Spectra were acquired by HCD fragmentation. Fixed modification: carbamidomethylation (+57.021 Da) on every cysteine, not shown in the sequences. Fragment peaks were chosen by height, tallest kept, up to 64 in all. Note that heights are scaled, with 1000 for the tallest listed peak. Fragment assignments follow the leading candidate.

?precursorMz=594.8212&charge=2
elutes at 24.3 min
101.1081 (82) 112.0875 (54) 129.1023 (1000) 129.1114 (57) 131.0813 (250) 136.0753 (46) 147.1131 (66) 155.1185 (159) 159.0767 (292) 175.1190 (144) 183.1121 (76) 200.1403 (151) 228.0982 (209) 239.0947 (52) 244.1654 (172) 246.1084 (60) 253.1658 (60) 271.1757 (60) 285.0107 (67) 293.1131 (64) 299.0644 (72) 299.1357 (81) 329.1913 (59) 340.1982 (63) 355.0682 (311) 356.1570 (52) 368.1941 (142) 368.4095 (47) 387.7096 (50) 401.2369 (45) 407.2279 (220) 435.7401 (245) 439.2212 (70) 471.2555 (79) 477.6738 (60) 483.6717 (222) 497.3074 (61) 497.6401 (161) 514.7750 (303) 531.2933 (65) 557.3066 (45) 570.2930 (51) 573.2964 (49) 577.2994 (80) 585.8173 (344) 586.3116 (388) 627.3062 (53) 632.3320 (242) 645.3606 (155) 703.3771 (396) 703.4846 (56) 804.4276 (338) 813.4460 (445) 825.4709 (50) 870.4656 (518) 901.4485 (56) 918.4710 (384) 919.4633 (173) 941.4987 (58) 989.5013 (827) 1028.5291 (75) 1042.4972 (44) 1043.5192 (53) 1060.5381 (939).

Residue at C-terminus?
Arginine (R)

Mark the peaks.
m/z 175.1190: y1 +R
m/z 329.1913: y3 +GP
m/z 531.2933: y5 +TT
m/z 632.3320: y6 +T
m/z 703.3771: y7 +A
m/z 804.4276: y8 +T
m/z 918.4710: y9 +N
m/z 989.5013: y10 +A
m/z 1060.5381: y11 +A
m/z 200.1403: b2 +KA
m/z 271.1757: b3 +A
m/z 557.3066: b6 +NTA
m/z 901.4485: y9-NH3
m/z 1043.5192: y11-NH3
m/z 183.1121: b2-NH3
m/z 253.1658: b3-H2O
m/z 368.1941: b4-NH3
m/z 101.1081: a1
m/z 585.8173: precursor-H2O++
m/z 586.3116: precursor-NH3++
m/z 131.0813: int(TG-CO)
m/z 159.0767: int(TG)
m/z 112.0875: Imm-R-NH3

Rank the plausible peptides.
KAANTATTTGPR (prob. 99%)